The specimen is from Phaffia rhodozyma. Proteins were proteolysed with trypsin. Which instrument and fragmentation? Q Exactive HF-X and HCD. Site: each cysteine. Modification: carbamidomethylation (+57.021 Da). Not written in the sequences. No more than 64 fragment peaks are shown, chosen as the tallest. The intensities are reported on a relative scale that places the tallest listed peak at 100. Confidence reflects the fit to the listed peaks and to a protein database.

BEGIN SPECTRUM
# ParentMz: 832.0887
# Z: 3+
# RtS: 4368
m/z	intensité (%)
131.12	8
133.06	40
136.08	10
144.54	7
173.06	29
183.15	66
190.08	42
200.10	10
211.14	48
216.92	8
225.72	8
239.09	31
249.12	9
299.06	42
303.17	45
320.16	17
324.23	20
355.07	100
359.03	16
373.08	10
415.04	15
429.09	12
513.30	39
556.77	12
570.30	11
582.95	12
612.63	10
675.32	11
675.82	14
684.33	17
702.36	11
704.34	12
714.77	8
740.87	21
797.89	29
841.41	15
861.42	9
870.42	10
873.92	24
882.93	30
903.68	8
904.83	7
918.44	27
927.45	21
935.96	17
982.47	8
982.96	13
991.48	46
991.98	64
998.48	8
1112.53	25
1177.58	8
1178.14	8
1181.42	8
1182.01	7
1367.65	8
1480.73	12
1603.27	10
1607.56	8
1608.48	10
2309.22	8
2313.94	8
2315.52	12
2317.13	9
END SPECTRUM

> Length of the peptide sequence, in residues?
24 amino acid residues.

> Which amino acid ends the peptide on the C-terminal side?
Asparagine, N.

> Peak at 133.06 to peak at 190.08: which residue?
Gap 57.02: glycine (G), residue mass 57.02.

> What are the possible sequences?
1. TFAIHGYAHNPSAINSTAQPIIGN (firm, 99%)

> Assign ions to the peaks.
133.06 -> y(1) | 190.08 -> y(2) | 303.17 -> y(3) | 513.30 -> y(5) | 249.12 -> b(2) | 320.16 -> b(3) | 570.30 -> b(5) | 861.42 -> b(8) | 998.48 -> b(9) | 1112.53 -> b(10) | 556.77 -> b(10)(2+) | 1367.65 -> b(13) | 684.33 -> b(13)(2+) | 1480.73 -> b(14) | 740.87 -> b(14)(2+) | 797.89 -> b(15)(2+) | 841.41 -> b(16)(2+) | 927.45 -> b(18)(2+) | 991.48 -> b(19)(2+) | 173.06 -> y(2)-NH3 | 675.32 -> b(13)-H2O(2+) | 882.93 -> b(17)-H2O(2+) | 918.44 -> b(18)-H2O(2+) | 982.47 -> b(19)-H2O(2+) | 982.96 -> b(19)-NH3(2+) | 183.15 -> int PI-CO | 200.10 -> int AQ | 211.14 -> int PI | 324.23 -> int PII | 136.08 -> Y immonium | 675.82 -> b(13)-H2O(2+) isotope | 991.98 -> b(19)(2+) isotope

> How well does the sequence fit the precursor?
Compared with the calculated m/z (832.0873), the error amounts to +1.7 ppm.

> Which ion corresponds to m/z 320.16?
mz=320.16; ion=b(3); description=the first 3 residues (TFA), charge 1+

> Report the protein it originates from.
Pre-mRNA-processing factor 17 (A0A0F7SRN1), residues 135 to 158.

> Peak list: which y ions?
y1, y2, y3 and y5.